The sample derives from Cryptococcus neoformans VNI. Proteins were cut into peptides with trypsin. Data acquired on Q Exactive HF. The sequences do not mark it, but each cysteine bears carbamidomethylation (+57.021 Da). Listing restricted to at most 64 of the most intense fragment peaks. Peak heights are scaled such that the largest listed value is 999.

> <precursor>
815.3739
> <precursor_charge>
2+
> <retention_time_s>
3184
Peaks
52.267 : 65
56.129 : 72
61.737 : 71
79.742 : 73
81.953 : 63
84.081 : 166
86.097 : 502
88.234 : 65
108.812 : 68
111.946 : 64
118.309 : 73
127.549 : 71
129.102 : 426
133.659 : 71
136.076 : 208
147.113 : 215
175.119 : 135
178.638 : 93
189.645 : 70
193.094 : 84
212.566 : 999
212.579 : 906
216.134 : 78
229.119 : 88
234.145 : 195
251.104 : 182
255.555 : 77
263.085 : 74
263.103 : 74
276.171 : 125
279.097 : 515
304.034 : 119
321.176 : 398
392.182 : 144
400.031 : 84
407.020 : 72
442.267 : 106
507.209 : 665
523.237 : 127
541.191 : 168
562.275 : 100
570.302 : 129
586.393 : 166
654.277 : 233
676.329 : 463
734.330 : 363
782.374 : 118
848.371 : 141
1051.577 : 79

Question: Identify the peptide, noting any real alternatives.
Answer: YDLDFKNPNSDSSK - 99%

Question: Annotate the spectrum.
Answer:
y1	147.113
y2	234.145
y3	321.176
y5	523.237
y7	734.330
y8	848.371
y10++	562.275
y12++	676.329
b2	279.097
b3	392.182
b4	507.209
b5	654.277
b6	782.374
y1-H2O	129.102
y2-H2O	216.134
a2	251.104
internal-DL	229.119
internal-DF	263.103
internal-FK	276.171
immonium K-NH3	84.081
immonium L/I	86.097
immonium Y	136.076

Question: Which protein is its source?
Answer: phosphopyruvate hydratase (CNAG_03072, J9VGV0), residues 258 to 271.

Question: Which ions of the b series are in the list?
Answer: b2, b3, b4, b5 and b6.